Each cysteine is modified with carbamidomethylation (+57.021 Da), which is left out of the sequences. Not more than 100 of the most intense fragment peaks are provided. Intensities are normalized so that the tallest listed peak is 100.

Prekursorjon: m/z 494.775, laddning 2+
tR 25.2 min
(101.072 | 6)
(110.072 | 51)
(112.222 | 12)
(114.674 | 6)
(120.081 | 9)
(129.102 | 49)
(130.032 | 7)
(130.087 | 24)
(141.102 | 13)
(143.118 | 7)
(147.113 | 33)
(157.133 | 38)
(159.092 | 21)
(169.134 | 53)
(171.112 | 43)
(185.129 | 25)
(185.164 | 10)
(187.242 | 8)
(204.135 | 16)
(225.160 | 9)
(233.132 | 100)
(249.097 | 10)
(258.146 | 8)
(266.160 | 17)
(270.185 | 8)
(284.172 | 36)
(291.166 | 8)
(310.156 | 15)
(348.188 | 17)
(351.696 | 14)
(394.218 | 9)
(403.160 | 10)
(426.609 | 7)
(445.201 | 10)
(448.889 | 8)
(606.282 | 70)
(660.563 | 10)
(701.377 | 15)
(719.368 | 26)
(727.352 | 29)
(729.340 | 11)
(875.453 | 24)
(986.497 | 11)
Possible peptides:
- IGVIGSNGSGK - 0.99
Elemental formula: C41H73N13O15
Calculated monoisotopic mass: 987.5349 Da
Share of listed intensity explained: 37%
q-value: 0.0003
Protein: Energy-dependent translational throttle protein EttA (ettA, S5ZVB3)
Position in protein: 40-50
Stretches of unproven order: G5-N7
Annotated peaks: 606.282 = y7, 129.102 = y1-H2O, 171.112 = b2, 147.113 = y1, 719.368 = y8, 875.453 = y10, 130.087 = y1-NH3, 348.188 = y4, 204.135 = y2, 445.201 = y5-NH3, 291.166 = y3, 270.185 = b3, 258.146 = IGS internal, 143.118 = a2

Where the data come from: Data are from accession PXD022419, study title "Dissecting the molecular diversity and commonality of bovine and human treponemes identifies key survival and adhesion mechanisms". Sample details: organism: Treponema pedis; material: cell pellet. The digest was prepared with trypsin. The measurements were made on Q Exactive.